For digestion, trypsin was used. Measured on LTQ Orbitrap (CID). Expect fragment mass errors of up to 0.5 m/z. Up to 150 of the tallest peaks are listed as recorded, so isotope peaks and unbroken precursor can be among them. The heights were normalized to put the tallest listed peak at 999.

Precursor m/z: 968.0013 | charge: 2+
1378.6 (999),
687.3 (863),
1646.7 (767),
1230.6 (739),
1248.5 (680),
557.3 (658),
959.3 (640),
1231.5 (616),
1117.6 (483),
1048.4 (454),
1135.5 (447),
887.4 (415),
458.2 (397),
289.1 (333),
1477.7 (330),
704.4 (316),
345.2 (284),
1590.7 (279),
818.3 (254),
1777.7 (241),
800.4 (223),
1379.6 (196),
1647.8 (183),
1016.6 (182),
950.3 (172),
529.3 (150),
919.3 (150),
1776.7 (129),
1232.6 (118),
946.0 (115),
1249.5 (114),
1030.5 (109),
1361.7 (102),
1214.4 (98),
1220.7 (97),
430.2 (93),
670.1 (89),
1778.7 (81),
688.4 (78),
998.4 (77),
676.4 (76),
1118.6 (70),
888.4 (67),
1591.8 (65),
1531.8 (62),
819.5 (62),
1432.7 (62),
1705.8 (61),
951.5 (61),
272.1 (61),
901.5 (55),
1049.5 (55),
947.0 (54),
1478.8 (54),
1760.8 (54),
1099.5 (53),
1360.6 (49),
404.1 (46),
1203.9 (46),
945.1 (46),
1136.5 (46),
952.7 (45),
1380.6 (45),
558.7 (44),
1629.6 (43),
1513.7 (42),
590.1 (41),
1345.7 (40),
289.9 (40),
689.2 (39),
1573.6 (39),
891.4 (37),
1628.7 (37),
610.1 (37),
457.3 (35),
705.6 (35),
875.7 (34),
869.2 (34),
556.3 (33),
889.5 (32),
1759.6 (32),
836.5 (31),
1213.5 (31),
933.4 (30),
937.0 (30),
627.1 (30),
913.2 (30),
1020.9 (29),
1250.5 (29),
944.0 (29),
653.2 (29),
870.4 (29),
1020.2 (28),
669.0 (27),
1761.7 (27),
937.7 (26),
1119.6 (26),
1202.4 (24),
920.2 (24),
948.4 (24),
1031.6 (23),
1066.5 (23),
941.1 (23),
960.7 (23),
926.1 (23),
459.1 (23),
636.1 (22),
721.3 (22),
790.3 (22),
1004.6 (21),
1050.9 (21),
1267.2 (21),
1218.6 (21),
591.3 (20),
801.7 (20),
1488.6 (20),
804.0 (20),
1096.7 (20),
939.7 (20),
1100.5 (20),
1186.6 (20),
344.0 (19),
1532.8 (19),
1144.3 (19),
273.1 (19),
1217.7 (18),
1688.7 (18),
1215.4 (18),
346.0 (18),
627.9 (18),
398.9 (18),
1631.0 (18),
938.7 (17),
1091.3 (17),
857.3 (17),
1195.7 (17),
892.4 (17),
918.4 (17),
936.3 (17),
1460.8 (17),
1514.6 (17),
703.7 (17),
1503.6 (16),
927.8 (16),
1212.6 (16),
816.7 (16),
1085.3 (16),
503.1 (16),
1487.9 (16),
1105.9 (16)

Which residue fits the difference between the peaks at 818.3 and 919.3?
They sit 101.0 apart, and that matches threonine (T) (residue mass 101.0).

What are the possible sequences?
(tmt)-DLVFNTESLPSVDNR
Assignment confidence: 0.99
Other candidates: -

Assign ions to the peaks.
272.1 -> y2-NH3 | 289.1 -> y2 | 345.2 -> b1 | 404.1 -> y3 | 430.2 -> a2 | 458.2 -> b2 | 459.1 -> b2 isotope | 529.3 -> a3 | 557.3 -> b3 | 590.1 -> y5 | 670.1 -> y6-NH3 | 676.4 -> a4 | 687.3 -> y6 | 688.4 -> y6 isotope | 704.4 -> b4 | 790.3 -> a5 | 800.4 -> y7 or b5-H2O | 818.3 -> b5 | 887.4 -> y8 | 888.4 -> y8 isotope | 891.4 -> a6 | 901.5 -> b6-H2O | 919.3 -> b6 | 920.2 -> b6 isotope | 959.3 -> precursor-H2O 2+ | 998.4 -> y9-H2O | 1016.6 -> y9 | 1030.5 -> b7-H2O | 1031.6 -> b7-H2O isotope | 1048.4 -> b7 | 1049.5 -> b7 isotope | 1099.5 -> y10-H2O | 1117.6 -> y10 | 1135.5 -> b8 | 1136.5 -> b8 isotope | 1213.5 -> y11-H2O | 1214.4 -> y11-NH3 | 1215.4 -> y11-NH3 isotope | 1220.7 -> a9 | 1230.6 -> b9-H2O | 1231.5 -> y11 | 1232.6 -> y11 isotope | 1248.5 -> b9 | 1249.5 -> b9 isotope | 1345.7 -> b10 | 1360.6 -> y12-H2O | 1378.6 -> y12 | 1379.6 -> y12 isotope | 1432.7 -> b11 | 1477.7 -> y13 | 1478.8 -> y13 isotope | 1513.7 -> b12-H2O | 1531.8 -> b12 | 1532.8 -> b12 isotope | 1590.7 -> y14 | 1591.8 -> y14 isotope | 1628.7 -> b13-H2O | 1629.6 -> b13-H2O isotope | 1646.7 -> b13 | 1647.8 -> b13 isotope | 1760.8 -> b14 | 1761.7 -> b14 isotope

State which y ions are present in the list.
y2, y3, y5, y6, y8, y9, y10, y11, y12, y13 and y14.

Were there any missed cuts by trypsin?
Count: 0.

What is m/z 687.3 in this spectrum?
At m/z 687.3: y6, corresponding to the last 6 residues (PSVDNR), charge 1+.

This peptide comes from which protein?
Ubiquitin carboxyl-terminal hydrolase 34 (USP34, Q70CQ2), residues 674 to 688.